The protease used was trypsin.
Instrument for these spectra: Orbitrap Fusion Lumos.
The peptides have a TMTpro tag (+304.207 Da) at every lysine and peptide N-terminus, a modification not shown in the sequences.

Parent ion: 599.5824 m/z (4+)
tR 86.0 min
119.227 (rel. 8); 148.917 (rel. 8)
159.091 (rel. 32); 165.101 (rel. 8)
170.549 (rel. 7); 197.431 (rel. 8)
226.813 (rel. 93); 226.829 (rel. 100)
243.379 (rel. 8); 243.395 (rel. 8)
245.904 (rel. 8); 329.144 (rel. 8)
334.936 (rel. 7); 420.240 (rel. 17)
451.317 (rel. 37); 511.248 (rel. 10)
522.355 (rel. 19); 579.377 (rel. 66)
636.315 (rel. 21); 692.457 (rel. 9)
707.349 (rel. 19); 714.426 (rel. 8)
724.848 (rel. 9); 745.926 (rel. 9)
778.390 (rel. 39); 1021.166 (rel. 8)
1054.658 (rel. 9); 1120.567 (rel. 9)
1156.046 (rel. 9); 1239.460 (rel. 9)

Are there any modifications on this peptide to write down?
Yes, list deamidation on N1.

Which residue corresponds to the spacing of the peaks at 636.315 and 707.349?
gap=71.034; residue=alanine (A); residue mass=71.037

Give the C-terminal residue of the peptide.
Residue: lysine (K).

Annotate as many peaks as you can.
451.317 = y1; 522.355 = y2; 579.377 = y3; 692.457 = y4; 420.240 = b1; 636.315 = b3; 707.349 = b4; 778.390 = b5; 1120.567 = b8; 329.144 = internal-AQE; 159.091 = imm. W

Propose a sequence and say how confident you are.
N(+0.98)SEAAWGVAQEAIAIGAK
Assignment confidence: 99%
Could also be: -

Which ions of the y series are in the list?
y1, y2, y3 and y4.